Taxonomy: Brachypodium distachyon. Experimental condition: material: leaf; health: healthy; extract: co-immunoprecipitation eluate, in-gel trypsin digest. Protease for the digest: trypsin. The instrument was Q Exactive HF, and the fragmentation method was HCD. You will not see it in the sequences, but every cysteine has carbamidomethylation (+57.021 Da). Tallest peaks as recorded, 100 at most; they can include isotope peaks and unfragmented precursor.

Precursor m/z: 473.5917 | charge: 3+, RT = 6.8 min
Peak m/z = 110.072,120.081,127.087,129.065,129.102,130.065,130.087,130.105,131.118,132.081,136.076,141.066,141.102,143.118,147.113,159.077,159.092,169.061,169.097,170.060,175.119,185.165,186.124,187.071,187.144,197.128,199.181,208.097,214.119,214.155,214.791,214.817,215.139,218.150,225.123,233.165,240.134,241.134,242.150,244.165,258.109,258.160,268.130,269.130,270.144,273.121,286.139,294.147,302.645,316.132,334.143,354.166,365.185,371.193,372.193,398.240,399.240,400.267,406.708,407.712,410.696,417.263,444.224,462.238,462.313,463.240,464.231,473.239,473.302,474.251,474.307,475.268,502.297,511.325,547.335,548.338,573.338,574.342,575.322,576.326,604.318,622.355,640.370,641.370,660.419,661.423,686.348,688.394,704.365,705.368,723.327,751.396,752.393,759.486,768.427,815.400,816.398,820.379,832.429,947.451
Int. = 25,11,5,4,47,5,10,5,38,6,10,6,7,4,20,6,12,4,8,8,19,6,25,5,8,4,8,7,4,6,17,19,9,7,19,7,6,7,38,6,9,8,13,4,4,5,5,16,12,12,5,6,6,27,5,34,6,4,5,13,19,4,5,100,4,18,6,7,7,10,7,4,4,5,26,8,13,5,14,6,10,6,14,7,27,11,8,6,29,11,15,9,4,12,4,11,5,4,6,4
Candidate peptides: {"RGYVQHAFLEAK": "90%"}
PTMs: none
Error: +4.7 ppm
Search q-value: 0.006
Organism: Brachypodium distachyon
Order taken from the database: R1-Q5, F8-E10
Fragment assignments:
| m/z | ion |
|---|---|
| 129.102 | y1-H2O |
| 371.193 | b6++ |
| 110.072 | immonium H |
| 147.113 | y1 |
| 294.147 | b5-NH3++ |
| 120.081 | immonium F |
| 136.076 | immonium Y |
| 604.318 | b5 |
| 130.087 | y1-NH3 |
| 218.150 | y2 |
| 576.326 | a5 |
| 130.105 | y1-H2O iso1 |
| 406.708 | b7++ |